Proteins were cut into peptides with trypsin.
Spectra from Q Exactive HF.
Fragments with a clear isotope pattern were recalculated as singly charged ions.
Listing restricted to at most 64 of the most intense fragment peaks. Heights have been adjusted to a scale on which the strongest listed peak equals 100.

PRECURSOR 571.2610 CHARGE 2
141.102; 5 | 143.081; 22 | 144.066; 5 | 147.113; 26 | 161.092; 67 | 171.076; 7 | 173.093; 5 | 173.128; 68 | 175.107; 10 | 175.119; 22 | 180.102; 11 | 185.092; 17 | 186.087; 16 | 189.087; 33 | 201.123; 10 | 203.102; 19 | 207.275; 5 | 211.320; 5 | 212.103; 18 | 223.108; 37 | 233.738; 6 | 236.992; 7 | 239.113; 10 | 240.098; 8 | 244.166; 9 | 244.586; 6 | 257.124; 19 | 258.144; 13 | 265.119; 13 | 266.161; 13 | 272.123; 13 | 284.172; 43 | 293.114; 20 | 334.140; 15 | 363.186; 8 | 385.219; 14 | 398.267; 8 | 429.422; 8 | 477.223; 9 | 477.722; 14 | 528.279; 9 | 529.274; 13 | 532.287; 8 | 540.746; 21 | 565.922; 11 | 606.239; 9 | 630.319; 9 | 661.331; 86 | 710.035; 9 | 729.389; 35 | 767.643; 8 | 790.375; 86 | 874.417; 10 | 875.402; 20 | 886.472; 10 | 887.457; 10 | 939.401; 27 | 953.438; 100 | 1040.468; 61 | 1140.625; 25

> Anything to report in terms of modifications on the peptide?
No, none to report.

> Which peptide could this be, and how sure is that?
TSYEEFTHK
Confidence: confident, 99%

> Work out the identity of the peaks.
147.113  y1
284.172  y2
385.219  y3
532.287  y4
661.331  y5
790.375  y6
953.438  y7
477.223  y7^2+
1040.468  y8
189.087  b2
266.161  y2-H2O
171.076  b2-H2O
334.140  b3-H2O
161.092  a2
239.113  int TH
265.119  int YE-CO
293.114  int YE

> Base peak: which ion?
m/z 953.438 = y7; the last 7 residues (YEEFTHK), charge 1+.